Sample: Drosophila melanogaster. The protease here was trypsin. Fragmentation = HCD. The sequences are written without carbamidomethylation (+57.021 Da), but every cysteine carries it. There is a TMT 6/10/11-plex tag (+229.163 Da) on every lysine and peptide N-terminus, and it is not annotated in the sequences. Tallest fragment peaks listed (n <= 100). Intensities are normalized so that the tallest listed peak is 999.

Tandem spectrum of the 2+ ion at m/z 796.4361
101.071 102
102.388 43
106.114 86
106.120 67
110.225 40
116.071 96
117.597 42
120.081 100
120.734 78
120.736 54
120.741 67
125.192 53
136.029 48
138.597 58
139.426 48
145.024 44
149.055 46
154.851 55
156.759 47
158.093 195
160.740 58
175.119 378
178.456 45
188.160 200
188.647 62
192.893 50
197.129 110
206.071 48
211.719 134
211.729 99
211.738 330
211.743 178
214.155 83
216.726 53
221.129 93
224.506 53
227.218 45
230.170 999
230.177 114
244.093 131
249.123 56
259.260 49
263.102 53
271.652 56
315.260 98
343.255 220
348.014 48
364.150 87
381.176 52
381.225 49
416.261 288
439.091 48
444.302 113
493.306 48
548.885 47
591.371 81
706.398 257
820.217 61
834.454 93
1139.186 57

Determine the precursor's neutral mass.
1590.858 Da; that is (m/z − 1.00728) times 2.

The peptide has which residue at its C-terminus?
Arginine, symbol R.

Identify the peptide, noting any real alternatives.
{"LTFDQLNDQIR": "99%"}

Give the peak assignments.
whole tag at 230.17; y1 at 175.12; y3 at 416.26; b4 at 706.40; b1 at 343.26; y1-NH3 at 158.09; b2 at 444.30; immonium Q at 101.07; immonium F at 120.08; a1 at 315.26; b5 at 834.45; int. TFD at 364.15; b3 at 591.37

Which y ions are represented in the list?
y1 and y3.

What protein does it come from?
Protein mahjong (mahj, Q9W2F2), residues 632 to 642.

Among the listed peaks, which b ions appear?
b1, b2, b3, b4 and b5.

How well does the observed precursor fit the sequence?
The error is +0.5 ppm relative to the theoretical m/z of 796.4357.